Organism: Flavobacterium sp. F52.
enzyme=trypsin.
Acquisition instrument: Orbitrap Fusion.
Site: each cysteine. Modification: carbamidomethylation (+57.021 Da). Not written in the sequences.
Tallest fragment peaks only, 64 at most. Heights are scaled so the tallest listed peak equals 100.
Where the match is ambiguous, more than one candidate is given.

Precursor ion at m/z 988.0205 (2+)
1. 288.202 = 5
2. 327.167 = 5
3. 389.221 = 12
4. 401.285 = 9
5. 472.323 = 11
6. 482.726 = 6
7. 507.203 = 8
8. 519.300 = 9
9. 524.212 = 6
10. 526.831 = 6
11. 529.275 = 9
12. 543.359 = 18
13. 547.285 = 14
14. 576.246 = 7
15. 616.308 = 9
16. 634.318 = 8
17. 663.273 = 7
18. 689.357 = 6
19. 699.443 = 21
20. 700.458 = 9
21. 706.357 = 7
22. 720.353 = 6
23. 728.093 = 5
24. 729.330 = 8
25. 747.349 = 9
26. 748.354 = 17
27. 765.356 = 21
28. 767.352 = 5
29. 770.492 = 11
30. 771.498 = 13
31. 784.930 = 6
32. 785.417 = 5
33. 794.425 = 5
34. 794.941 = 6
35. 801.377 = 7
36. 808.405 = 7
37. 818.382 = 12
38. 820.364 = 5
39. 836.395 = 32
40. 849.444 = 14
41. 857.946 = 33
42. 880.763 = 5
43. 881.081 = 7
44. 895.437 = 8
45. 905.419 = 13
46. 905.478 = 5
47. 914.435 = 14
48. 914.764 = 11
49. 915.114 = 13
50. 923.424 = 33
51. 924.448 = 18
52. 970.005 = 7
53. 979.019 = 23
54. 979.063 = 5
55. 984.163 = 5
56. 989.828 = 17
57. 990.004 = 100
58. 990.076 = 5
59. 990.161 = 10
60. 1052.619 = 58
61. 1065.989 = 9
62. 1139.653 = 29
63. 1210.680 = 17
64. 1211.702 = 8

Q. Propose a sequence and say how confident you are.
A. FLQGTSMASPNAAGVAALIR
Estimated confidence: almost certain, 99%

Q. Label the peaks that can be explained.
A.
y2: 288.20
b3: 389.22
y3: 401.29
y4: 472.32
b5-H2O: 529.28
y5: 543.36
b5: 547.29
b6-H2O: 616.31
b6: 634.32
y7: 699.44
b7-H2O: 747.35
b7: 765.36
y8: 770.49
a8: 808.41
b8-H2O: 818.38
b8: 836.40
y18²⁺: 857.95
a9: 895.44
b9-H2O: 905.42
y19-H2O²⁺: 905.48
b9: 923.42
p-H2O²⁺: 979.02
y11: 1052.62
y12: 1139.65
y13: 1210.68

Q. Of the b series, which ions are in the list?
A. b3, b5, b6, b7, b8 and b9.

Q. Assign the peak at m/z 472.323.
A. What appears at m/z 472.323 is y4, namely the last 4 residues (ALIR), charge 1+.

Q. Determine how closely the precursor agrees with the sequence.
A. Theoretical m/z = 988.0251, thus error = -4.7 ppm.

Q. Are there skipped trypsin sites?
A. There are none.